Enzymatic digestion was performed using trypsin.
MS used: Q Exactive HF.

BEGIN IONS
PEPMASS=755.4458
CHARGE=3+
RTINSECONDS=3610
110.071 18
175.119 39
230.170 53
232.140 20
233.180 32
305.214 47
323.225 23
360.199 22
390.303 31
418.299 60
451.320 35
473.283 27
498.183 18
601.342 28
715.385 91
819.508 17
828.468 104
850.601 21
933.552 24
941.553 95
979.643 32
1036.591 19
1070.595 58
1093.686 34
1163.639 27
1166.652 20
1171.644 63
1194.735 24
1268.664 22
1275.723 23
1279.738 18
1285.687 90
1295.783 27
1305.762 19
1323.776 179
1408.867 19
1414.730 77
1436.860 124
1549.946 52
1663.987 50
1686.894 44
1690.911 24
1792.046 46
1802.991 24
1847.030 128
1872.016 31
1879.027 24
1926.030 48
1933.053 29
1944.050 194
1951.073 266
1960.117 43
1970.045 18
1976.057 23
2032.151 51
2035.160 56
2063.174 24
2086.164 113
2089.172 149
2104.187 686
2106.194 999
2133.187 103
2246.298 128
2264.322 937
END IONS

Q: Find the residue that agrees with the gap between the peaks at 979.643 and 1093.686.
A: Taking the difference yields 114.043, in agreement with asparagine (N), residue mass 114.043.

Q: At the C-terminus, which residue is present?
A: The residue is arginine (R).

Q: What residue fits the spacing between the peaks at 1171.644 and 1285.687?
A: Observed difference: 114.043. Matching residue: asparagine (N). Residue mass: 114.043.

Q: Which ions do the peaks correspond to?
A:
175.119  y1
232.140  y2
305.214  whole tag
360.199  y3
390.303  a1
418.299  b1
473.283  y4
601.342  y5
715.385  y6
828.468  y7
850.601  b2
941.553  y8
979.643  b3
1070.595  y9
1093.686  b4
1171.644  y10
1194.735  b5
1268.664  y11-NH3
1285.687  y11
1295.783  a6
1305.762  b6-H2O
1323.776  b6
1408.867  a7
1414.730  y12
1436.860  b7
1549.946  b8
1663.987  b9
1792.046  b10
1847.030  y13
2264.322  p

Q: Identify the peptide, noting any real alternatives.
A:
  (tmtpro)-IK(tmtpro)ENTEIINQLQGR, 0.99

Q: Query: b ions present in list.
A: b1, b2, b3, b4, b5, b6, b7, b8, b9 and b10.